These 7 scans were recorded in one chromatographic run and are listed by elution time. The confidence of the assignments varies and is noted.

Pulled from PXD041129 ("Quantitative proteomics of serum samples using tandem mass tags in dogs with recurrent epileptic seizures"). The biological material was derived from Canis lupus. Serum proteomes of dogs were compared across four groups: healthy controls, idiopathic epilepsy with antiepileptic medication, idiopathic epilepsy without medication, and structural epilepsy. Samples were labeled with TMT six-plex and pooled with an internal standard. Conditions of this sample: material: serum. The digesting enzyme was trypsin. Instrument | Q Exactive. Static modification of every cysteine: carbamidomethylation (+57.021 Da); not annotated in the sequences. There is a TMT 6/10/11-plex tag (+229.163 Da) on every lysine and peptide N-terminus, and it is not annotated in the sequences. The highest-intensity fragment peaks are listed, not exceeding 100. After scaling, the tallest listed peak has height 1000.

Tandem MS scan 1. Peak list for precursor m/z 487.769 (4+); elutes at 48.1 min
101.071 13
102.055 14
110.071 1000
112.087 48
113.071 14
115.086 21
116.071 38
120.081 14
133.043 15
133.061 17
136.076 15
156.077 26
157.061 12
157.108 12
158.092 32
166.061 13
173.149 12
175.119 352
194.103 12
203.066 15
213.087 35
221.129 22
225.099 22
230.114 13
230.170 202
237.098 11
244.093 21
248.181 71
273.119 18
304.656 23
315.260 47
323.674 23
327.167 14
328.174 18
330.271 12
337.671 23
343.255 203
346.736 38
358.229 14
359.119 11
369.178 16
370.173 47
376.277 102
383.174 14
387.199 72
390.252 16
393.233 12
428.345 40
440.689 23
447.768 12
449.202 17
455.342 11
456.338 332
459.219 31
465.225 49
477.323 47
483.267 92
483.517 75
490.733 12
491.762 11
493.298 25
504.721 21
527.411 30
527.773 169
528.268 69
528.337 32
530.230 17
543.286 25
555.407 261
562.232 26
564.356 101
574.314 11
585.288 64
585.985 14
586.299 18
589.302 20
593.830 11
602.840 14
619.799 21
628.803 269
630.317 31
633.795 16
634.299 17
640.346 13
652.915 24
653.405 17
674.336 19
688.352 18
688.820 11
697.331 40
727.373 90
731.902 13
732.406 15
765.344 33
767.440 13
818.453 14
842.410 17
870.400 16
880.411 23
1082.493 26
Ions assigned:
175.119  y1
387.199  y3
194.103  y3 2+
543.286  y5
630.317  y6
727.373  y7
527.773  y10 2+
585.288  y11 2+
628.803  y12 2+
697.331  y13 2+
465.225  y13 3+
343.255  b1
456.338  b2
555.407  b3
346.736  b4 2+
390.252  b5 2+
447.768  b6 2+
731.902  b12 2+
157.108  y1-H2O
158.092  y1-NH3
273.119  y2-NH3
370.173  y3-NH3
619.799  y12-H2O 2+
688.820  y13-NH3 2+
602.840  b9-NH3 2+
315.260  a1
428.345  a2
527.411  a3
483.267  parent-H2O 4+
483.517  parent-NH3 4+
203.066  int SD
213.087  int PD
225.099  int HS
328.174  int GNR
369.178  int GVPD
110.071  imm. H
112.087  imm. R-NH3
230.170  cleaved tag
732.406  b12 2+ isotope
Leading candidate: LLVHSDGNRPSGVPDR - 0.75

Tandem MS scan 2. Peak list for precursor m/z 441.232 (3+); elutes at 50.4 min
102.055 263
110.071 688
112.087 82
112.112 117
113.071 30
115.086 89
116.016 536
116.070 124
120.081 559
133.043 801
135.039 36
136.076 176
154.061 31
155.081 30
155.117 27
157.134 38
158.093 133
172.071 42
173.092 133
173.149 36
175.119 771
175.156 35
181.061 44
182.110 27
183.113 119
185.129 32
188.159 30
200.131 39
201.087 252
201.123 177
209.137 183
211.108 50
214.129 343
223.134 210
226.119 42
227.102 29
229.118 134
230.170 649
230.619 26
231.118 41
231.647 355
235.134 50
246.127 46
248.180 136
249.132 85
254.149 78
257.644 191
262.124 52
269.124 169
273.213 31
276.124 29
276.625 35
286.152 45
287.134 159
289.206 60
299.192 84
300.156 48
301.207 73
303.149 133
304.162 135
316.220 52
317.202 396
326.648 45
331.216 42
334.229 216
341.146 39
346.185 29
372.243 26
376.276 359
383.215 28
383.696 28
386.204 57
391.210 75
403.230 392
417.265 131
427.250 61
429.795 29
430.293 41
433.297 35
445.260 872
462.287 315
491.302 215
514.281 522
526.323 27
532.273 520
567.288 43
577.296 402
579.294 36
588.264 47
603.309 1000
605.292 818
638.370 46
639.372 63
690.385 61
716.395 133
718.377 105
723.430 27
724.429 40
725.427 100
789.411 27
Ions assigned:
175.119  y1
304.162  y2
403.230  y3
532.273  y4
603.309  y5
716.395  y6
317.202  b1
445.260  b2
605.292  b3
718.377  b4
789.411  b5
158.093  y1-NH3
286.152  y2-H2O
287.134  y2-NH3
386.204  y3-NH3
427.250  b2-H2O
588.264  b3-NH3
289.206  a1
417.265  a2
577.296  a3
690.385  a4
300.156  int AEV
102.055  imm. E
112.087  imm. R-NH3
133.043  imm. C(cam)
230.170  cleaved tag
Leading candidate: SQCLAEVER selected as M+1 - 0.99
Order taken from the database: none

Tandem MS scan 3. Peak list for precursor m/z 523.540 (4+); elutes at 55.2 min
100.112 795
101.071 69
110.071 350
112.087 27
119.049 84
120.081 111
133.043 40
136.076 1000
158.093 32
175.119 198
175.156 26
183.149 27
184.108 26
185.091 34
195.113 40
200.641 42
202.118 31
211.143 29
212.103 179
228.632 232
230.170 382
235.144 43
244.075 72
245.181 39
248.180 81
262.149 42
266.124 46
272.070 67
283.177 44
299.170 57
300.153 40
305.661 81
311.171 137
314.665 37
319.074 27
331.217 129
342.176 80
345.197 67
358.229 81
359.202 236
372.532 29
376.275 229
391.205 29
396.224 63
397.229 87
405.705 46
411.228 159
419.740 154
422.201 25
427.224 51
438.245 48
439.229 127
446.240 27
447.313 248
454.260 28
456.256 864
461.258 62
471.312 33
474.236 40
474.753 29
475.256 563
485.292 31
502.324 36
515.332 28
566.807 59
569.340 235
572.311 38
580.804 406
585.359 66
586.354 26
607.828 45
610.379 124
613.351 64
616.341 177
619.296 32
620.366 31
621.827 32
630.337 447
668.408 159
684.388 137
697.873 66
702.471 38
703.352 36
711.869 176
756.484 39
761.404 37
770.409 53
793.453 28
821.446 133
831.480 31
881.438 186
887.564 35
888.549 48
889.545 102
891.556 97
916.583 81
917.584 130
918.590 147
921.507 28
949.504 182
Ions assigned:
175.119  y1
262.149  y2
359.202  y3
456.256  y4
228.632  y4 2+
569.340  y5
668.408  y6
331.217  b1
485.292  b3
613.351  b4
684.388  b5
821.446  b6
411.228  b6 2+
949.504  b7
475.256  b7 2+
580.804  b9 2+
630.337  b10 2+
711.869  b11 2+
761.404  b12 2+
158.093  y1-NH3
342.176  y3-NH3
438.245  y4-H2O
439.229  y4-NH3
621.827  b10-NH3 2+
703.352  b11-NH3 2+
585.359  a4
793.453  a6
921.507  a7
183.149  int LP-CO
184.108  int PN-CO
185.091  int PS
195.113  int PP
211.143  int LP
212.103  int PN
266.124  int HQ
311.171  int PNV
474.236  int PNVY
619.296  int PGQAHQ
101.071  imm. Q
110.071  imm. H
112.087  imm. R-NH3
136.076  imm. Y
230.170  cleaved tag
Leading candidate: TPGQAHQPNVYVLPPSR selected as M+1 - 0.99
Order taken from the database: P2-G3, P8-N9

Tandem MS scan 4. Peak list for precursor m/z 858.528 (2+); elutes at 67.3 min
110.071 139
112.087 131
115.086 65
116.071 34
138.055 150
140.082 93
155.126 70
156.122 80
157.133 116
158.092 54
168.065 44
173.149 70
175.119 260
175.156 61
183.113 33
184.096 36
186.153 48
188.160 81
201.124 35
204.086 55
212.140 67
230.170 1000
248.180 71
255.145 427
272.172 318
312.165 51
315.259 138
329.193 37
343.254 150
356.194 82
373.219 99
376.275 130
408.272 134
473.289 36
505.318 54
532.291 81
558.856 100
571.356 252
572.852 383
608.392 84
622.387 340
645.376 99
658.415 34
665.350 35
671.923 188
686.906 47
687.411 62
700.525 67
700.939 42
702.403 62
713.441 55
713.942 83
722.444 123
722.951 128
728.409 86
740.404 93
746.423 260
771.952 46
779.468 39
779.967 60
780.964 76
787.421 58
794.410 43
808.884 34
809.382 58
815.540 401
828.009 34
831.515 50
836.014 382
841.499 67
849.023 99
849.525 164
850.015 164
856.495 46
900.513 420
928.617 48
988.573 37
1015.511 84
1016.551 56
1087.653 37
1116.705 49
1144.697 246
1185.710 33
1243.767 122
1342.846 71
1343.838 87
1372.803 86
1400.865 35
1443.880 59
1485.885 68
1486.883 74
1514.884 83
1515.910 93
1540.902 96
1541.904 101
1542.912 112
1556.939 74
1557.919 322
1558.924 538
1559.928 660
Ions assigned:
175.119  y1
272.172  y2
373.219  y3
571.356  y5
900.513  y8
1372.803  y10
686.906  y10 2+
343.254  b1
815.540  b3
928.617  b4
1144.697  b6
572.852  b6 2+
1243.767  b7
622.387  b7 2+
1342.846  b8
671.923  b8 2+
1443.880  b9
722.444  b9 2+
158.092  y1-NH3
255.145  y2-NH3
356.194  y3-NH3
713.441  b9-H2O 2+
315.259  a1
1116.705  a6
849.023  parent-H2O 2+
112.087  imm. R-NH3
230.170  cleaved tag
687.411  y10 2+ isotope
713.942  b9-H2O 2+ isotope
722.951  b9 2+ isotope
849.525  parent-H2O 2+ isotope
1343.838  b8 isotope
Leading candidate: IKDISEVVTPR selected as M+1 - 0.99
Order taken from the database: K2-D3, S5-E6

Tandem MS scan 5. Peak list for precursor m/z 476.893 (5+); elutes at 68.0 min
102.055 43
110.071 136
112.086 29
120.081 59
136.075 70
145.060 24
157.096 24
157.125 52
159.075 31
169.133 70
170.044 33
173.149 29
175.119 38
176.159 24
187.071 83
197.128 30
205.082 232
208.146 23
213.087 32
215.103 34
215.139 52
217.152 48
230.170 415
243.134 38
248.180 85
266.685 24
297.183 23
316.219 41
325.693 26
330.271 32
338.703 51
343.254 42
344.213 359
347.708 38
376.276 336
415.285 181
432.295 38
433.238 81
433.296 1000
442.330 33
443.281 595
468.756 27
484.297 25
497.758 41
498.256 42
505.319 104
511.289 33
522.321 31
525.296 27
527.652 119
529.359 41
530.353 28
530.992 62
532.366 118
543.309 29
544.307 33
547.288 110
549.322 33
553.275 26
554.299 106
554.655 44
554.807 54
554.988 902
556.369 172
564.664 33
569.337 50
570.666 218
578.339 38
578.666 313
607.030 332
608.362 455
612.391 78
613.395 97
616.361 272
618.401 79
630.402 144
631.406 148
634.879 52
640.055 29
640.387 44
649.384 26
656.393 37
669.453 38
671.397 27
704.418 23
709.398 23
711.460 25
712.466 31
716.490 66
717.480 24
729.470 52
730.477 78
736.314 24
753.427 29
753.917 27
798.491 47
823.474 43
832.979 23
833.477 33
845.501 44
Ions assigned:
376.276  y1
433.296  y2
217.152  y2 2+
532.366  y3
266.685  y3 2+
716.490  y5
634.879  y10 2+
527.652  y13 3+
570.666  y14 3+
608.362  y15 3+
344.213  b1
443.281  b2
556.369  b3
669.453  b4
798.491  b5
484.297  b11 3+
554.988  b13 3+
578.666  b14 3+
616.361  b15 3+
649.384  b16 3+
704.418  y11-NH3 2+
316.219  a1
415.285  a2
157.096  int GV
159.075  int EG-CO
187.071  int EG
213.087  int PD
215.139  int LE-CO
243.134  int LE
553.275  int PSRPD
102.055  imm. E
112.086  imm. R-NH3
230.170  cleaved tag
Leading candidate: NVLLEGVRPSRPDALVGK selected as M+2 - 0.99
Order taken from the database: G6-R8, P9-R11, P12-D13

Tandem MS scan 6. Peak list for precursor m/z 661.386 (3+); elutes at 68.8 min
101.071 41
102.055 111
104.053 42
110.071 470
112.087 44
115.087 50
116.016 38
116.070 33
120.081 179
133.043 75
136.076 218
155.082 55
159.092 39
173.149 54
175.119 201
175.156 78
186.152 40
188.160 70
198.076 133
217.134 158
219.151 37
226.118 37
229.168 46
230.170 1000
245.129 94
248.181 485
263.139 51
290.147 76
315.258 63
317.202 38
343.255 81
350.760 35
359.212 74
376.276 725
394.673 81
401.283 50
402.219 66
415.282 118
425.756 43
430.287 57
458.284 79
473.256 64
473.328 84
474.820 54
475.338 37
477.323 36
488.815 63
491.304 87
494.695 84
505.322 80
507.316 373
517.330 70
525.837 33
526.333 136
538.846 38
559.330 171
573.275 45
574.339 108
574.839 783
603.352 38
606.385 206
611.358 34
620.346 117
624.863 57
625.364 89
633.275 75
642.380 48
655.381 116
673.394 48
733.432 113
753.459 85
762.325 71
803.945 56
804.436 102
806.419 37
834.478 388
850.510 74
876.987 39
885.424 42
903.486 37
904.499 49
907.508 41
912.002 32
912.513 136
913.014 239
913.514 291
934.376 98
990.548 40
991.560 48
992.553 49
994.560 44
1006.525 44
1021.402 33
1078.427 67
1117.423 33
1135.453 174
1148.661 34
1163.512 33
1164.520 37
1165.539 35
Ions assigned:
376.276  y1
491.304  y2
620.346  y3
733.432  y4
834.478  y5
1006.525  y7
343.255  b1
350.760  b2 2+
415.282  b3 2+
488.815  b4 2+
517.330  b5 2+
574.839  b6 2+
625.364  b7 2+
803.945  b10 2+
673.394  b8-NH3 2+
315.258  a1
655.381  parent-H2O 3+
102.055  imm. E
120.081  imm. F
230.170  cleaved tag
Leading candidate: LKEFGN[Deamidated]TLEDK - 0.99
Order taken from the database: none

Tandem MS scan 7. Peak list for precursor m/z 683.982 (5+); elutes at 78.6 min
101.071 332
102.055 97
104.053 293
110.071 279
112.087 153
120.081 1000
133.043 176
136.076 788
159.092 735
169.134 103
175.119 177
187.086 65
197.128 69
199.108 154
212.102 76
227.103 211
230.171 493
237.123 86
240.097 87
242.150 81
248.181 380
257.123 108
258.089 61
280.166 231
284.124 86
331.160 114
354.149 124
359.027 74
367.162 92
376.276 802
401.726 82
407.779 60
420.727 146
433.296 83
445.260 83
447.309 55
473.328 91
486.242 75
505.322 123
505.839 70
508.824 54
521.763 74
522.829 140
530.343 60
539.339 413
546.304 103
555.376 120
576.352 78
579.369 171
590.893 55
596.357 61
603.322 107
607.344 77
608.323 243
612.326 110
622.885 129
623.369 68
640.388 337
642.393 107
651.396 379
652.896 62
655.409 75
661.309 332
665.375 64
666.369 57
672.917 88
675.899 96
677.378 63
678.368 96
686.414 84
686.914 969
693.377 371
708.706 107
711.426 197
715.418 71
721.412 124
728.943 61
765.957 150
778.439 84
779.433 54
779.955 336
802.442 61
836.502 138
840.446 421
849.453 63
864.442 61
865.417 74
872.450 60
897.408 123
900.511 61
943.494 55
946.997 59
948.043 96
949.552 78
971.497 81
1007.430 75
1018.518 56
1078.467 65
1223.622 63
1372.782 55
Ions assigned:
376.276  y1
539.339  y2
640.388  y3
711.426  y4
612.326  y9 2+
872.450  y13 2+
522.829  b5 2+
579.369  b6 2+
622.885  b7 2+
651.396  b8 2+
686.914  b9 2+
779.955  b10 2+
836.502  b11 2+
603.322  y9-H2O 2+
642.393  b8-H2O 2+
284.124  int PEG
101.071  imm. Q
102.055  imm. E
136.076  imm. Y
159.092  imm. W
230.171  cleaved tag
Leading candidate: KETQVLSGAWLQQTYPEGTQATYK selected as M+1 - 0.90
Order taken from the database: K1-V5, Q12-Y15, P16-Q20